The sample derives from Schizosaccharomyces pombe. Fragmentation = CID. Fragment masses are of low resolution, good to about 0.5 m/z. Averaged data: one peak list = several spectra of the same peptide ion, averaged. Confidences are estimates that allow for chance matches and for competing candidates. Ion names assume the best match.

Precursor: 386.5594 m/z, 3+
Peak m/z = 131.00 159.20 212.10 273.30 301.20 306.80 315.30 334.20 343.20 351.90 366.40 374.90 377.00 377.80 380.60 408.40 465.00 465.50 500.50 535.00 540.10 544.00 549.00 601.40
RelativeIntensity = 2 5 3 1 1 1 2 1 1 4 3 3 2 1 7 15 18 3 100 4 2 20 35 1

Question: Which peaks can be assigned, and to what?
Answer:
500.50  y9++
544.00  y10++
465.00  y8++
408.40  y7++
380.60  parent-H2O+++
159.20  b2
351.90  y6++
535.00  y10-H2O++
212.10  b3-H2O
131.00  a2

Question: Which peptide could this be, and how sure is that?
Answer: ASAILSSQRPK
Estimated confidence: near certain

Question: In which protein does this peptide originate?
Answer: Large ribosomal subunit protein eL28 (rpl44, O14069), residues 120 to 130.